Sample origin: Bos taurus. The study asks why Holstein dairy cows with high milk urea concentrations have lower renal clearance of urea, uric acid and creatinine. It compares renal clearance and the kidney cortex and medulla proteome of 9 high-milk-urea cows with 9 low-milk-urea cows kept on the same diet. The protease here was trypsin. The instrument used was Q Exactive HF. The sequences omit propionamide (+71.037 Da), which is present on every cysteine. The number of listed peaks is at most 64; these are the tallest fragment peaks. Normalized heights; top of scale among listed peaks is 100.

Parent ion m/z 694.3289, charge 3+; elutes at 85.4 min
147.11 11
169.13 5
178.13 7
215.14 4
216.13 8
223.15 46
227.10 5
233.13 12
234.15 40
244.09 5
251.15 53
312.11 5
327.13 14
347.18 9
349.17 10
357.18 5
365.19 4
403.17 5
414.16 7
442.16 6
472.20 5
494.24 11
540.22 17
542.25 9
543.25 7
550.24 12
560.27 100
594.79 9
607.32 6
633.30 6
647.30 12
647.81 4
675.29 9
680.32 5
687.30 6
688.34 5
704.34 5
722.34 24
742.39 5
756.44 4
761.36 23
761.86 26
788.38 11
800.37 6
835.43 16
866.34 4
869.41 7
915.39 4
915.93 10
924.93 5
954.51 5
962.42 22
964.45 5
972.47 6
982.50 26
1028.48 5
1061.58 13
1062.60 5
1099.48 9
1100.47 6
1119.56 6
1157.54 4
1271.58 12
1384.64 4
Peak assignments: y(1) 147.11 | y(2)-H2O 216.13 | a(2) 223.15 | y(2) 234.15 | int NE 244.09 | b(2) 251.15 | int HC 312.11 | int DPN 327.13 | b(3)-H2O 347.18 | y(3) 349.17 | int LNE 357.18 | b(3) 365.19 | int CID 403.17 | int PNDS 414.16 | int DPND 442.16 | int NEID 472.20 | b(4) 494.24 | int HCID 540.22 | y(5)-H2O 542.25 | y(5)-NH3 543.25 | y(9)++ 550.24 | y(5) 560.27 | b(5) 607.32 | b(10)++ 647.30 | y(6) 675.29 | y(11)++ 680.32 | precursor-H2O+++ 688.34 | b(6)-H2O 704.34 | b(6) 722.34 | b(12)++ 761.36 | b(12)++ 13C 761.86 | y(7) 788.38 | b(7) 835.43 | y(15)++ 915.93 | a(8) 954.51 | y(8) 962.42 | y(16)++ 972.47 | b(8) 982.50 | y(9) 1099.48 | b(9) 1119.56
Ranking:
#1 HLNEIDLFHCIDPNDSK: 99%
Elemental formula: C90H137N25O30S
Precursor error: -1.7 ppm
Explained intensity: 81%
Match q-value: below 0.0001
Protein match: Prostaglandin E synthase 3 (PTGES3, Q3ZBF7)
Protein positions: 49-65
Protein's organism: Bos taurus
Measured neutral mass: 2079.965 Da
Residues whose order the peaks leave open: P13-N14